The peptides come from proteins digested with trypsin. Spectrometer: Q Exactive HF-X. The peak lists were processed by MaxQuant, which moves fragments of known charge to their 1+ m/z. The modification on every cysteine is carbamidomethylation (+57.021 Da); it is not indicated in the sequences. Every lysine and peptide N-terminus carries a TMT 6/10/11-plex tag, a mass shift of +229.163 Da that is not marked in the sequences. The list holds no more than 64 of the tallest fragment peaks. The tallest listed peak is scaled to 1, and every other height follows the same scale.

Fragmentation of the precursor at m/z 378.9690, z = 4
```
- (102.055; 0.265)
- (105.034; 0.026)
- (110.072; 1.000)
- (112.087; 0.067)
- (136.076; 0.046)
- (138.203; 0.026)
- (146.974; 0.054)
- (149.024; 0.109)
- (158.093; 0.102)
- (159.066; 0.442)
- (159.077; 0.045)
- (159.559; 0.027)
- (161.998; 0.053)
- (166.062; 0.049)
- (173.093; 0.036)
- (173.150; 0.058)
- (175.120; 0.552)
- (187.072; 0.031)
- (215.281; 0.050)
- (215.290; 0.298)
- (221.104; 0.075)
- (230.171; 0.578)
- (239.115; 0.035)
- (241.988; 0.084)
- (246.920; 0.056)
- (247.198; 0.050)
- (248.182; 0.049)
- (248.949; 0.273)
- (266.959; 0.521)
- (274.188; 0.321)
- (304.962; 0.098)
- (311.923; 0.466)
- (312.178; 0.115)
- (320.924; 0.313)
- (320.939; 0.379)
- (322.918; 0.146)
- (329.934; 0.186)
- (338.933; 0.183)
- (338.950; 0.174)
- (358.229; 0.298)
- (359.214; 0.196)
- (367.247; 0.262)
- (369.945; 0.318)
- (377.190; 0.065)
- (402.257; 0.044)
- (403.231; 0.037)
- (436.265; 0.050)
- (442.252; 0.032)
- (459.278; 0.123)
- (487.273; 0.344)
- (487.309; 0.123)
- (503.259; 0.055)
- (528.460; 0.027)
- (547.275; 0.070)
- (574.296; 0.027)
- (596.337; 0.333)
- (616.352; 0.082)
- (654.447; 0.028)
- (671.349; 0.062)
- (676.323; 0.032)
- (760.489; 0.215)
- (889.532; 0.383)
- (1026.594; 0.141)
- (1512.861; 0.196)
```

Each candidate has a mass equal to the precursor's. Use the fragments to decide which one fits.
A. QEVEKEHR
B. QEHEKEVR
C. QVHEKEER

The answer is QEHEKEVR, option B. b and y ions that find a matching peak: 5 for A, 9 for B and 2 for C.

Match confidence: high, 99%
Identified fragments:
* 102.06 = Imm-E
* 110.07 = Imm-H
* 112.09 = Imm-R-NH3
* 158.09 = y1-NH3
* 175.12 = y1
* 230.17 = whole tag
* 274.19 = y2
* 358.23 = b1
* 377.19 = b4^2
* 403.23 = y3
* 436.27 = y5-H2O^2
* 459.28 = a2
* 487.27 = b2
* 596.34 = a3
* 616.35 = internal EKE
* 760.49 = y4
* 889.53 = y5
* 1026.59 = y6
* 1512.86 = precursor